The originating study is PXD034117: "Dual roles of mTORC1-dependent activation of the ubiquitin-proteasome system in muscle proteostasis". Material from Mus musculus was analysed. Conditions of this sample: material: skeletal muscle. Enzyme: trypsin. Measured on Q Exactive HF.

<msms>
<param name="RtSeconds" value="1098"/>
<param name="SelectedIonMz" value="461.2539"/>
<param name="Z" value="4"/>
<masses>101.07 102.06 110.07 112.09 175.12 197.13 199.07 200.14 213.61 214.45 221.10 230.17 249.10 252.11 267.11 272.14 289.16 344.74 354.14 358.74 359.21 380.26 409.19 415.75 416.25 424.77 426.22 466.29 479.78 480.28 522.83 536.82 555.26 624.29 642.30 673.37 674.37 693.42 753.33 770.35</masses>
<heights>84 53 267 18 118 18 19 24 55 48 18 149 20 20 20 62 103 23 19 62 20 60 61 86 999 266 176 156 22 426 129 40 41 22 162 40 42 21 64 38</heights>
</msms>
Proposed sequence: (+229.16)-EK(+229.16)DQLQSEHNR - 0.99
Mods: a TMT 6/10/11-plex tag on the N-terminus and a TMT 6/10/11-plex tag on K2; Calculated monoisotopic mass: 1840.9797 Da; Explained intensity: 76%; Cleavages seen: 10 of 10; Protein's organism: Mus musculus; Observed mass: 1840.986 Da
Annotation:
416.25 → b3++
480.28 → b4++
110.07 → Imm-H
426.22 → y3
642.30 → y5
230.17 → intact tag
175.12 → y1
289.16 → y2
101.07 → Imm-Q
753.33 → y6-NH3
358.74 → b2++
272.14 → y2-NH3
409.19 → y3-NH3
213.61 → y3++
102.06 → Imm-E
555.26 → y4
536.82 → b5++
770.35 → y6
624.29 → y5-H2O
252.11 → int(HN)
249.10 → int(EH-H2O)
267.11 → int(EH)
359.21 → b1
354.14 → int(SEH)
112.09 → Imm-R-NH3